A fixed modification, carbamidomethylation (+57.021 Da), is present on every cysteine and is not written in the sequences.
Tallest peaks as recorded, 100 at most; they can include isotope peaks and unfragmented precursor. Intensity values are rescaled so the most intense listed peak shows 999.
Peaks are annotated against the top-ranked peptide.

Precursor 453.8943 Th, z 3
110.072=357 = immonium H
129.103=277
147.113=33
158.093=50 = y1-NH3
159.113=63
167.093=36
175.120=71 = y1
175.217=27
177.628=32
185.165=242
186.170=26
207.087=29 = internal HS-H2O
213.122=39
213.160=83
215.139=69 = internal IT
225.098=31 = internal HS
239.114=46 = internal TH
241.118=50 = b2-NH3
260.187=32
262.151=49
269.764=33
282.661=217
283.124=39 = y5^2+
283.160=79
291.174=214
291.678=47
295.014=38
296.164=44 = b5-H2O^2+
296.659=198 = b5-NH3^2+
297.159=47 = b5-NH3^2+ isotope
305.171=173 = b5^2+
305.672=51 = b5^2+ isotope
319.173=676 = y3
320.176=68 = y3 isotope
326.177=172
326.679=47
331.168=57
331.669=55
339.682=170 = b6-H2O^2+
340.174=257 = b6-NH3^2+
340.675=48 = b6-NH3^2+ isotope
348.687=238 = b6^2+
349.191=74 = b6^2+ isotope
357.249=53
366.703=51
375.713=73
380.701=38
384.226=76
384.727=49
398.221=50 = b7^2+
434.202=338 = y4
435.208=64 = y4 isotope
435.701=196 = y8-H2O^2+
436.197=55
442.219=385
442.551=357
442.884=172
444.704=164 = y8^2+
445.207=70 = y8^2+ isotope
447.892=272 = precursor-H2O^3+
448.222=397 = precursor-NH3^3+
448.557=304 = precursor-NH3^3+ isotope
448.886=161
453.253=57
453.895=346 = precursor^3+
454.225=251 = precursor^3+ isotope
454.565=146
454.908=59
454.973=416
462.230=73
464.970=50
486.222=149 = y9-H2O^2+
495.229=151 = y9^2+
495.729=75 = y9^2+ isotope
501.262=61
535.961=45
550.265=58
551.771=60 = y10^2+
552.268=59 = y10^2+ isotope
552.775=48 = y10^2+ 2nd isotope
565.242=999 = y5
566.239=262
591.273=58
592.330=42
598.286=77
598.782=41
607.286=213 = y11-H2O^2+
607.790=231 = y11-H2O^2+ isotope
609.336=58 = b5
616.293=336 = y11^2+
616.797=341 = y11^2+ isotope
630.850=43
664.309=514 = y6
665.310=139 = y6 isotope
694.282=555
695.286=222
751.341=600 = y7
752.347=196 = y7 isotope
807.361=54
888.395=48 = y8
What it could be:
- KEITHSVMDSGR	99%
Formula: C55H94N18O20S
Theoretical neutral mass: 1358.6612 Da
Intensity explained: 62%
Backbone bonds with an ion: 10 of 11
From protein: Protein DDI1 homolog 1 (DDI1, Q8WTU0)
Taxon: Homo sapiens
Neutral mass: 1358.661 Da

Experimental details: Species of origin: Homo sapiens. The method of fragmentation was HCD.